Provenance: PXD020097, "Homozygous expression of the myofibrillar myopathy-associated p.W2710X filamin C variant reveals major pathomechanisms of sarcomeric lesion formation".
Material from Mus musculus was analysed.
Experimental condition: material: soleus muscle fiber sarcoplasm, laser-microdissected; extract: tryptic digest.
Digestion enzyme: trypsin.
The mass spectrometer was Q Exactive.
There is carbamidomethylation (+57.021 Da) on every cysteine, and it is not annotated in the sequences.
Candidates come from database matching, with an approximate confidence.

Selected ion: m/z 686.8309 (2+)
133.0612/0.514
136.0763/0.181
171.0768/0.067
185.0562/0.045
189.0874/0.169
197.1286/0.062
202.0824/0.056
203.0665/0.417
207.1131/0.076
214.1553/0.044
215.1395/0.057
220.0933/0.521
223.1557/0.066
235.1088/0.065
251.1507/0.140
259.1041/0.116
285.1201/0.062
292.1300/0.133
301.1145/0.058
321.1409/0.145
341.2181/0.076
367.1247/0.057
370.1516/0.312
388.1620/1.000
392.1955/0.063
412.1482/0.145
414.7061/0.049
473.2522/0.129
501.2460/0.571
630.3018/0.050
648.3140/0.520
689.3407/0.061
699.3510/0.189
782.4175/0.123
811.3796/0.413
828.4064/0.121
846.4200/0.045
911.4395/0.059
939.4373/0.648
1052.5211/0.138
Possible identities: {"SYHIFYQITSN": "very strong"}
Modifications: none
Theoretical neutral mass: 1371.6459 Da
Precursor error: +1.0 ppm
Share of listed intensity explained: 82%
Fragment annotation: y1 +N (133.0612), y2 +S (220.0933), y3 +T (321.1409), b3 +SYH (388.1620), b4 +I (501.2460), b5 +F (648.3140), b6 +Y (811.3796), b7 +Q (939.4373), b8 +I (1052.5211), y2-18 (202.0824), y2-17 (203.0665), b3-18 (370.1516), b5-18 (630.3018), a4 (473.2522), a7 (911.4395), TS-18 internal (171.0768), TS internal (189.0874), IT-18 internal (197.1286), IT internal (215.1395), HI-28 internal (223.1557), HI internal (251.1507), YQ internal (292.1300), immonium Y (136.0763)